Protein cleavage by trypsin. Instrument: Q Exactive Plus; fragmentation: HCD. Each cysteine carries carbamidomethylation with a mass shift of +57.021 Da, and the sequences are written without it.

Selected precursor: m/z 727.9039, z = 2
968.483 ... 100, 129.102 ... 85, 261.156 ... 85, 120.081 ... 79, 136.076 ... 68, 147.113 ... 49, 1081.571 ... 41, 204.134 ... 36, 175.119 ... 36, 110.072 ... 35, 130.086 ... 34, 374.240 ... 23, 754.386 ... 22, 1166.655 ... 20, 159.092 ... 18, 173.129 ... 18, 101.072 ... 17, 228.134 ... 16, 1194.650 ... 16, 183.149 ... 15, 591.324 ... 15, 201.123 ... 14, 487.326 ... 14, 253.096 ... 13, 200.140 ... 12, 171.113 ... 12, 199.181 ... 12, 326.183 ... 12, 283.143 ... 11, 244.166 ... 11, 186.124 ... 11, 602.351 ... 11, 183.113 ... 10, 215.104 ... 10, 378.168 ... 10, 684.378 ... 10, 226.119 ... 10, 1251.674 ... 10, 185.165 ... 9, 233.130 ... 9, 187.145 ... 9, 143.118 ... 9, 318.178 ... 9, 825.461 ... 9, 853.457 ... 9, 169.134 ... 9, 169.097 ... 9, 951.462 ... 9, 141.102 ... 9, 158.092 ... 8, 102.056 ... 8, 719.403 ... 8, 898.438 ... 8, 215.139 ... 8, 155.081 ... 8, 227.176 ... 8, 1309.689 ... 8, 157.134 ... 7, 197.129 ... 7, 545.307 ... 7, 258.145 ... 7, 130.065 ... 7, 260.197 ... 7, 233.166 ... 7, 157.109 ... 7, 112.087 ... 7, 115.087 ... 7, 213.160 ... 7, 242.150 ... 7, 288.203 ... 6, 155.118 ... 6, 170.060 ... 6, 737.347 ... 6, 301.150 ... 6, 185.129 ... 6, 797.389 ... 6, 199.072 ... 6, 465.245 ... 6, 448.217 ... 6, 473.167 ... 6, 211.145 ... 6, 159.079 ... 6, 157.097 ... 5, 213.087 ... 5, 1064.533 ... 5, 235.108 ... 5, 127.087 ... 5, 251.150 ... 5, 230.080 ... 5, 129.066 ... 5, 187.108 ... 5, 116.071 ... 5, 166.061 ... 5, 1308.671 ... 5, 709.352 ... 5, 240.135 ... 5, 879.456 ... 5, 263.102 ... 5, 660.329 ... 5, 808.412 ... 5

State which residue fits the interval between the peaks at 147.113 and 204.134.
The residue matching the gap of 57.021 is glycine (G), residue mass 57.021.

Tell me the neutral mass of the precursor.
1453.793 Da [(m/z − 1.00728) × 2].

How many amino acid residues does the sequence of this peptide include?
Peptide length = 13 residues.

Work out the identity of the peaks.
y1 (147.113), y2 (204.134), y3 (261.156), y4 (374.240), y5 (487.326), y6 (602.351), b5 (591.324), b6 (754.386), b7 (853.457), b8 (968.483), b9 (1081.571), b10 (1194.650), b11 (1251.674), y1-H2O (129.102), y1-NH3 (130.086), y2-H2O (186.124), y2-NH3 (187.108), b8-NH3 (951.462), b9-NH3 (1064.533), a7 (825.461), a10 (1166.655), internal-IGG (228.134), internal-YVD (378.168), imm(R-NH3) (112.087), imm(Y) (136.076)

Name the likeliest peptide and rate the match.
RSALYYVDLIGGK
Est. probability: 0.99
Not ruled out: none